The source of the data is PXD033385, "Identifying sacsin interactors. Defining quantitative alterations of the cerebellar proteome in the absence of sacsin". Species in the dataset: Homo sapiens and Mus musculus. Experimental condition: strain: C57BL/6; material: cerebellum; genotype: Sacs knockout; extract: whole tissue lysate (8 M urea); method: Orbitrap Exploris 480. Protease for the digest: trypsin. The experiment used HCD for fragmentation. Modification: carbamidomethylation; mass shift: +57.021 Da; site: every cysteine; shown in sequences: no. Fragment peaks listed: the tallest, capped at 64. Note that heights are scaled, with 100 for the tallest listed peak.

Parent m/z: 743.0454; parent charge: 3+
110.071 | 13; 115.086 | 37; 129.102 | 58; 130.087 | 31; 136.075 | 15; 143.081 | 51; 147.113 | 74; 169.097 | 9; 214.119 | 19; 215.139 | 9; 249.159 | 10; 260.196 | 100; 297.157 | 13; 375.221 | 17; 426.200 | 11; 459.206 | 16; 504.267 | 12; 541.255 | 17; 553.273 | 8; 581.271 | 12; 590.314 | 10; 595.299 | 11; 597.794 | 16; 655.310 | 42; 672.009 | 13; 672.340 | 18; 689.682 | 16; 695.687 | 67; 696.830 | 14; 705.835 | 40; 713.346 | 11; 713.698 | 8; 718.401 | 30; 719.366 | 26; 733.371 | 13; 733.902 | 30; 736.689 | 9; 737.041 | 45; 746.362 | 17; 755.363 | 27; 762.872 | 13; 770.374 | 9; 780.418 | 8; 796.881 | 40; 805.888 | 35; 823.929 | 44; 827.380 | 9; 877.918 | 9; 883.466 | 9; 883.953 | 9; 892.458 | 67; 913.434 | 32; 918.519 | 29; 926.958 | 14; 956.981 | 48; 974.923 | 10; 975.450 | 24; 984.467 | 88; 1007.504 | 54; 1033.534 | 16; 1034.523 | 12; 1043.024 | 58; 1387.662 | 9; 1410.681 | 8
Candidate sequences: {"AAATEHSQRELDTVTLEDIK": 0.99}
Formula: C93H155N27O36 | Calculated mass: 2226.1128 Da | Intensity explained: 86% | Cleavages seen: 17 of 19 | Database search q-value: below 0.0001 | Measured neutral mass: 2226.114 Da | Stretches of unproven order: Q8-E10
Fragment ions: 147.113 y1 | 260.196 y2 | 375.221 y3 | 504.267 y4 | 718.401 y6 | 918.519 y8 | 1033.534 y9 | 780.418 y13 2+ | 823.929 y14 2+ | 892.458 y15 2+ | 956.981 y16 2+ | 1007.504 y17 2+ | 672.009 y17 3+ | 1043.024 y18 2+ | 695.687 y18 3+ | 719.366 y19 3+ | 143.081 b2 | 214.119 b3 | 581.271 b6 | 541.255 b10 2+ | 597.794 b11 2+ | 655.310 b12 2+ | 1410.681 b13 | 705.835 b13 2+ | 755.363 b14 2+ | 805.888 b15 2+ | 926.958 b17 2+ | 984.467 b18 2+ | 129.102 y1-H2O | 130.087 y1-NH3 | 883.466 y15-H2O 2+ | 883.953 y15-NH3 2+ | 1034.523 y18-NH3 2+ | 297.157 b4-H2O | 426.200 b5-H2O | 696.830 b13-H2O 2+ | 746.362 b14-H2O 2+ | 796.881 b15-H2O 2+ | 975.450 b18-H2O 2+ | 115.086 a2 | 553.273 a6 | 737.041 precursor-H2O 3+ | 215.139 int. TL | 459.206 int. ELDT | 110.071 imm. H | 672.340 y17 3+ iso1